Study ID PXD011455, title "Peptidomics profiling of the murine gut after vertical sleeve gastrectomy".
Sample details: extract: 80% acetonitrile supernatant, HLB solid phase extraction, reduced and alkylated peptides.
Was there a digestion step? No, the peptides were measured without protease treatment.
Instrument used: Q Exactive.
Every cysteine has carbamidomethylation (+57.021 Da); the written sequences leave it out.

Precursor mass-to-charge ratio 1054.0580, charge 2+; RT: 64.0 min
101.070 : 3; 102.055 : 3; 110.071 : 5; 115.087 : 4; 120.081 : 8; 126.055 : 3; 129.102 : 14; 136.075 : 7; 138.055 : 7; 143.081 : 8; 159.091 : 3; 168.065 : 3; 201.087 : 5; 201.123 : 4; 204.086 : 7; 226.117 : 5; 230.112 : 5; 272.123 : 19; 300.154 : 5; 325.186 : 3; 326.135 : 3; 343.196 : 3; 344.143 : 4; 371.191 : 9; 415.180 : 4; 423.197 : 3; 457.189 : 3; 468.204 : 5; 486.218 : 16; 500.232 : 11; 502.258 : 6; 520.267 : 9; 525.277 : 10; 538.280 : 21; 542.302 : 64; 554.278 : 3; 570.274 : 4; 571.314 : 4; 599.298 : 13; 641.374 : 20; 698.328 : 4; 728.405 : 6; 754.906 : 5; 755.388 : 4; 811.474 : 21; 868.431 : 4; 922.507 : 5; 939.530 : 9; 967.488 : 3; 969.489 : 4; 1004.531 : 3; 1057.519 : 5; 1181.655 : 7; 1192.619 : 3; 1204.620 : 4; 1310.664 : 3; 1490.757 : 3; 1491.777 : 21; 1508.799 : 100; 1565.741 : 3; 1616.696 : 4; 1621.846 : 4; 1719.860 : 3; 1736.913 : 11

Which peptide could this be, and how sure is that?
AAEVDLPTEELQGLVPRGVN
Probability: 99%
Next best: -

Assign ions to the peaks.
Q immonium = 101.070 | E immonium = 102.055 | a2+ = 115.087 | b2+ = 143.081 | AE internal = 201.087 | b3+ = 272.123 | AEV internal = 300.154 | EVD-H2O internal = 326.135 | a4+ = 343.196 | EVD internal = 344.143 | b4+ = 371.191 | AEVD internal = 415.180 | PTEE internal = 457.189 | b5-H2O+ = 468.204 | b5+ = 486.218 | EELQ internal = 500.232 | y5-NH3+ = 525.277 | y5+ = 542.302 | PTEEL internal = 570.274 | b6+ = 599.298 | y6+ = 641.374 | PTEELQ internal = 698.328 | y14++ = 754.906 | y8+ = 811.474 | y9-NH3+ = 922.507 | y9+ = 939.530 | y11+ = 1181.655 | y14-NH3+ = 1491.777 | y14+ = 1508.799 | y16+ = 1736.913

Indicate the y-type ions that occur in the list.
y5, y6, y8, y9, y11, y14 and y16.